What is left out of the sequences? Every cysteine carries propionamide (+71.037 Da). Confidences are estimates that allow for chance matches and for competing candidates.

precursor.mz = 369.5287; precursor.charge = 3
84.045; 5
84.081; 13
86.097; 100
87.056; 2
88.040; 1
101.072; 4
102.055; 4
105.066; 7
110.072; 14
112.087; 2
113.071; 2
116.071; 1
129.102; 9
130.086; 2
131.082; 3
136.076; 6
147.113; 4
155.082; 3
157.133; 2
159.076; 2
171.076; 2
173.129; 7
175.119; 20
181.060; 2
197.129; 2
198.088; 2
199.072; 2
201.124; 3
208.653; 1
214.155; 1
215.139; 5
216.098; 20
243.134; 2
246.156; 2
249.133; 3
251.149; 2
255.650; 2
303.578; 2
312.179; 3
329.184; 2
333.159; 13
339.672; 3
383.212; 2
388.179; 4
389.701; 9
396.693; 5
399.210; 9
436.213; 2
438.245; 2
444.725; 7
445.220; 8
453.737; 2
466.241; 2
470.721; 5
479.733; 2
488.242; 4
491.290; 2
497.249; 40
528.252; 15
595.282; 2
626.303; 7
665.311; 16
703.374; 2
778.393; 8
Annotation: y1 +R 175.119; y2 +H 312.179; y3 +S 399.210; y4 +E 528.252; y5 +H 665.311; y5++ 333.159; y6 +L 778.393; y6++ 389.701; y7++ +Q 453.737; y8++ +S 497.249; b2 +LS 201.124; b3 +Q 329.184; y7-H2O++ 444.725; y7-NH3++ 445.220; y8-H2O++ 488.242; a2 173.129; int. SQ-H2O 198.088; int. SQ 216.098; int. LH 251.149; int. SQLH 466.241; immonium E-H2O 84.045; immonium L/I 86.097; immonium Q 101.072; immonium E 102.055; immonium H 110.072; immonium R-NH3 112.087
Top candidate: LSQLHESHR (0.99)
Precursor mass error: +1.3 ppm
Share of listed intensity explained: 73%
Backbone bonds with an ion: 8 of 8
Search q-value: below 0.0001
Protein's organism: Bos taurus

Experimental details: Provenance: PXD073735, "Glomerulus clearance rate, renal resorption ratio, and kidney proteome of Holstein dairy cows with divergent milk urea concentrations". The sample comes from Bos taurus. The sample: strain: German Holstein; material: kidney cortex and medulla; medium: total mixed ration, 15% crude protein. The sample was digested using trypsin. The spectra were recorded on Q Exactive HF.